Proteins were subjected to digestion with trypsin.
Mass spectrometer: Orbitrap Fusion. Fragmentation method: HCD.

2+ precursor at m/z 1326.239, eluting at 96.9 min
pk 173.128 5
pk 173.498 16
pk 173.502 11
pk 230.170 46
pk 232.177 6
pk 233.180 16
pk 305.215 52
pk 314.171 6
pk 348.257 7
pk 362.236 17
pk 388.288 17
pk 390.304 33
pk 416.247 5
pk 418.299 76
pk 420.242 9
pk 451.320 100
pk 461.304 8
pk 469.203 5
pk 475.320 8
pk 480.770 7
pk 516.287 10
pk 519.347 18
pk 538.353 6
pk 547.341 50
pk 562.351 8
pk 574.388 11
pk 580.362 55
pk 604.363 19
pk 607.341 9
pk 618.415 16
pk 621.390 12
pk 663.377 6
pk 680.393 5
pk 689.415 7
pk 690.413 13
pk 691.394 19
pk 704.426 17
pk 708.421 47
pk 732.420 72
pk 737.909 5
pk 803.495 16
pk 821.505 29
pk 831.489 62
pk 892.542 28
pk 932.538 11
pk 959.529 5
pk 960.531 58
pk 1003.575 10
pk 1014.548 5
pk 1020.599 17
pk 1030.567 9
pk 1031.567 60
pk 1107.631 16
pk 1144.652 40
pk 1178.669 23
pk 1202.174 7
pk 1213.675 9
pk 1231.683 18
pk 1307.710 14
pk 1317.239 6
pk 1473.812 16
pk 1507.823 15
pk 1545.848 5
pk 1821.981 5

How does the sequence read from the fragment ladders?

Precursor record: m/z 1326.239 | charge 2+ | neutral mass 2650.463 Da.

y series (read from the C-terminus; start 19.018, water plus a proton):
y1 451.320: +432.302 = K(+304.21)
y2 580.362: +129.042 = E
y3 708.421: +128.059 = Q
y4 821.505: +113.084 = L/I
y5 892.542: +71.037 = A
y6 1020.599: +128.057 = Q
y7 1107.631: +87.032 = S
y8 1178.669: +71.038 = A
y9 1307.710: +129.041 = E
y11 1507.823: +200.113 = maybe L/I + S, or T + V; order not shown
Going from the last y ion to the whole peptide (MH+): 1143.65 = a gap that this step does not resolve

Here is the b series, read from the N-terminus and starting from a proton (1.007):
b1 418.299: +417.292 = L/I with the terminal +304.21
b2 547.341: +129.042 = E
b3 604.363: +57.022 = G
b4 732.420: +128.057 = Q
b5 831.489: +99.069 = V
b6 960.531: +129.042 = E
b7 1031.567: +71.036 = A
b8 1144.652: +113.085 = L/I
b9 1231.683: +87.031 = S
b11 1473.812: +242.129 = maybe E + L/I; order not shown

b 1231.683 plus y 1307.710 differs from the neutral mass plus two protons by 113.09 = L/I

Match = [TMTpro]-LEGQVEALSLEASQALQEK[TMTpro], mass (calc.) = 2650.467 Da. Note that the steps do not separate L from I.

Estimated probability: 0.99
Fragment annotation: 305.215 (intact tag), 314.171 (internal-EAL), 390.304 (a1), 418.299 (b1), 451.320 (y1), 519.347 (a2), 547.341 (b2), 562.351 (y2-H2O), 580.362 (y2), 604.363 (b3), 690.413 (y3-H2O), 691.394 (y3-NH3), 704.426 (a4), 708.421 (y3), 732.420 (b4), 803.495 (y4-H2O), 821.505 (y4), 831.489 (b5), 892.542 (y5), 932.538 (a6), 960.531 (b6), 1003.575 (y6-NH3), 1014.548 (b7-NH3), 1020.599 (y6), 1031.567 (b7), 1107.631 (y7), 1144.652 (b8), 1178.669 (y8), 1213.675 (b9-H2O), 1231.683 (b9), 1307.710 (y9), 1317.239 (precursor-H2O++), 1473.812 (b11), 1507.823 (y11)